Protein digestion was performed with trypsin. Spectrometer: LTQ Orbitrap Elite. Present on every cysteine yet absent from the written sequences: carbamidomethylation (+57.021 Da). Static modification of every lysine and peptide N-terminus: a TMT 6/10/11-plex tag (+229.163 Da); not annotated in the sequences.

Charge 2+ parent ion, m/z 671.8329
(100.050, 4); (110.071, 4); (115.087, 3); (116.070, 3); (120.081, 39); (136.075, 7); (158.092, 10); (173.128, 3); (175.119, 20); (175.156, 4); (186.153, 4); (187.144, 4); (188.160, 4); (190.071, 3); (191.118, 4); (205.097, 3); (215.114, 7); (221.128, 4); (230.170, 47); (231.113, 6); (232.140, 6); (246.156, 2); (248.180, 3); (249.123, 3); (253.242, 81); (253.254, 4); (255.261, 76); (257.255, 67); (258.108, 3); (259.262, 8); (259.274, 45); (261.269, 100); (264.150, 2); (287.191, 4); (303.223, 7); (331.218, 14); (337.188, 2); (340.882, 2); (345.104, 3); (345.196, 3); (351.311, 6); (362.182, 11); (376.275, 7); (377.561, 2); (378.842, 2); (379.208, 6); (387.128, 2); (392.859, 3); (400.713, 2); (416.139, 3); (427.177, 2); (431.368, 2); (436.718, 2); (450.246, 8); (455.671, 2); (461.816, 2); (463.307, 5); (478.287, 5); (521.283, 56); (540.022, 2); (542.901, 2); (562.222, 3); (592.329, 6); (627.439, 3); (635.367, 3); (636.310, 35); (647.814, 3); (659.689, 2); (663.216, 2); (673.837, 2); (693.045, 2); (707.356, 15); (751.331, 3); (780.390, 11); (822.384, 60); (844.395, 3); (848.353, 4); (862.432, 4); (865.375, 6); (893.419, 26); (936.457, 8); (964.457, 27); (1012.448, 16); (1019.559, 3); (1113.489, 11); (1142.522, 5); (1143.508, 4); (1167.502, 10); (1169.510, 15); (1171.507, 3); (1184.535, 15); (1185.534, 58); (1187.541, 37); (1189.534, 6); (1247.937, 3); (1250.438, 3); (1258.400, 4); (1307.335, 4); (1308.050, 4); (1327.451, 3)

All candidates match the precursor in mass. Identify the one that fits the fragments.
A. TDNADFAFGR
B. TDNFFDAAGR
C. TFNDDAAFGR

Which one? C, TFNDDAAFGR. Matched fragment ions of the b and y series: 8 for A, 6 for B and 16 for C.

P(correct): 99%
Peak assignments: 175.12 y1+ | 232.14 y2+ | 379.21 y3+ | 450.25 y4+ | 521.28 y5+ | 636.31 y6+ | 751.33 y7+ | 865.38 y8+ | 1012.45 y9+ | 331.22 b1+ | 478.29 b2+ | 592.33 b3+ | 707.36 b4+ | 822.38 b5+ | 893.42 b6+ | 964.46 b7+ | 158.09 y1-NH3+ | 215.11 y2-NH3+ | 362.18 y3-NH3+ | 848.35 y8-NH3+ | 303.22 a1+ | 936.46 a7+ | 258.11 DAA internal | 345.10 NDD internal | 416.14 NDDA internal | 120.08 imm(F) | 230.17 cleaved tag